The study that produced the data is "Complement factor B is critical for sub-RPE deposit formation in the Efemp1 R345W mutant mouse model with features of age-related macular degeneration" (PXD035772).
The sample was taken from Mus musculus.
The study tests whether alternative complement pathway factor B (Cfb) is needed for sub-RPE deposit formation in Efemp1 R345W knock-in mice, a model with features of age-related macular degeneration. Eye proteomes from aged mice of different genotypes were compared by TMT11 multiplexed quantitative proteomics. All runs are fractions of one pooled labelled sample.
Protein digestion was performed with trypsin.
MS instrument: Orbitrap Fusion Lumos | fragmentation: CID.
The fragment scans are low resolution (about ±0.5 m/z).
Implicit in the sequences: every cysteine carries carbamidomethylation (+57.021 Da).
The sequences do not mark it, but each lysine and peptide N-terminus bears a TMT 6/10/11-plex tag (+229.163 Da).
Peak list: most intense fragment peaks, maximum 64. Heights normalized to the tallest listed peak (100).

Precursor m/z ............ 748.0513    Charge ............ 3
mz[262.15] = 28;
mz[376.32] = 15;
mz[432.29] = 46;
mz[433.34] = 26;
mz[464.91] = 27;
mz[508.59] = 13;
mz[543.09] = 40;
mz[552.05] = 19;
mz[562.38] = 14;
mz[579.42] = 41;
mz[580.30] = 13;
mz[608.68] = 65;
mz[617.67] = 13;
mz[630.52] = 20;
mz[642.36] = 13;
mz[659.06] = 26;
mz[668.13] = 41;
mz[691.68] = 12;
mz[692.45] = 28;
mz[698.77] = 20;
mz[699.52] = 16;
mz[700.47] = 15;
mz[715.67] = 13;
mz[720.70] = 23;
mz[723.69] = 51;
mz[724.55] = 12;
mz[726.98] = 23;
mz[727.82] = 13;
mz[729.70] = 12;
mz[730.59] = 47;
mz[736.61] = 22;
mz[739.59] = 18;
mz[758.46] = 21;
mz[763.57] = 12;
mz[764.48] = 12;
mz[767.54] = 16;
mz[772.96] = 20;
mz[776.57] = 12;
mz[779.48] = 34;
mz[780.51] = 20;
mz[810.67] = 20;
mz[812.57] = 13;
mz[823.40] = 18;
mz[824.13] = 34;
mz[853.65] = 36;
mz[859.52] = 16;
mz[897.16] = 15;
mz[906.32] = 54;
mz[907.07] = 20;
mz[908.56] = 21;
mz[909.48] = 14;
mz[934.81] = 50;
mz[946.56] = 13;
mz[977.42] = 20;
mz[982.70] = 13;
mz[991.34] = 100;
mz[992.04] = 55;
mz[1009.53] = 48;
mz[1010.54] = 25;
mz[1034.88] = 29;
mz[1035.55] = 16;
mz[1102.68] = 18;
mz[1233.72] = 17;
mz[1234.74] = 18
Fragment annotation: y2 = 262.15 | y4 = 432.29 | y5 = 579.42 | y6 = 692.45 | y7 = 779.48 | y8 = 908.56 | y9 = 1009.53 | b4 = 630.52 | b5 = 758.46 | b6 = 859.52 | b7 = 946.56 | b10 = 1233.72 | b10++ = 617.67 | b11++ = 668.13 | b15++ = 906.32 | b16++ = 934.81 | b17++ = 991.34 | b18++ = 1034.88 | b9-H2O++ = 552.05 | b11-H2O++ = 659.06 | b12-H2O++ = 723.69 | b15-H2O++ = 897.16 | y5 iso1 = 580.30 | y7 iso1 = 780.51 | y8 iso1 = 909.48 | y9 iso1 = 1010.54
ID: ESLAQTSSSITESLM[Oxidation]GISR
Confidence in the match: almost certain, 99%
Modifications: oxidation on M15; Molecular formula: C89[13C]4H161N24[15N]O36S; Theoretical neutral mass: 2241.1361 Da; Intensity explained: 50%; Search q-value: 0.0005; Protein: Vesicle transport protein SEC20 (Bnip1, Q6QD59); Residues: 129-147; Observed mass: 2241.132 Da